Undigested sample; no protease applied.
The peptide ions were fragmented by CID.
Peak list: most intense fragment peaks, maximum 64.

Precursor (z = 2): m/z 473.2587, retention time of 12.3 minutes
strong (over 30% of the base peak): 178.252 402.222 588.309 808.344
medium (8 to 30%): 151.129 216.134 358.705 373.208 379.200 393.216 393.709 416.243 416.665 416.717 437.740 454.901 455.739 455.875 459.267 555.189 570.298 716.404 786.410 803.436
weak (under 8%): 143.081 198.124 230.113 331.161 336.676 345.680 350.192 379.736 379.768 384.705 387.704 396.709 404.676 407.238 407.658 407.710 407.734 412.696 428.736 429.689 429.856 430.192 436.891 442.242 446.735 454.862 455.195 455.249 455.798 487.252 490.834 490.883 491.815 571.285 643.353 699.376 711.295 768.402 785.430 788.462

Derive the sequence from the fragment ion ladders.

Precursor m/z 473.2587 at 2+ works out to 944.503 Da neutral mass.

Beginning at water plus a proton (19.018), read the y ions from the C-terminus:
y ion 459.267: +440.249 = an unresolved gap
y ion 588.309: +129.042 = E
y ion 716.404: +128.095 = K
y ion 803.436: +87.032 = S
Going from the last y ion to the whole peptide (MH+): 142.07 = maybe A + A

b series | from N-terminus | start H+ (1.007):
b2 143.081: +142.074 = maybe A + A
b3 230.113: +87.032 = S
b5 487.252: +257.139 = a gap (could be E + K, or R + T, in either order)
b6 643.353: +156.101 = R
The last b ion falls 284.15 short of MH+ minus water, which corresponds to a gap (could be F + H, or Q + R, in either order)

Sequence with mass gaps: [gap 142.074]SKER[gap 284.15].

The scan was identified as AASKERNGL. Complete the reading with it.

142.074 = AA (calculated 142.074)
284.15 = NGL (calculated 284.148)
The peptide's calculated mass is 944.504 Da.

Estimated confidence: 99%
Labelled peaks:
b2	143.081
internal-SK-H2O	198.124
internal-SK	216.134
b3	230.113
y6-NH3^2	350.192
y6^2	358.705
b7^2	379.200
y7-H2O^2	393.216
y7-NH3^2	393.709
y7^2	402.222
b8^2	407.710
y8-H2O^2	428.736
y8^2	437.740
y4-NH3	442.242
y4	459.267
b5	487.252
y5-H2O	570.298
y5-NH3	571.285
y5	588.309
b6	643.353
y6-NH3	699.376
y6	716.404
y7-H2O	785.430
y7-NH3	786.410
y7	803.436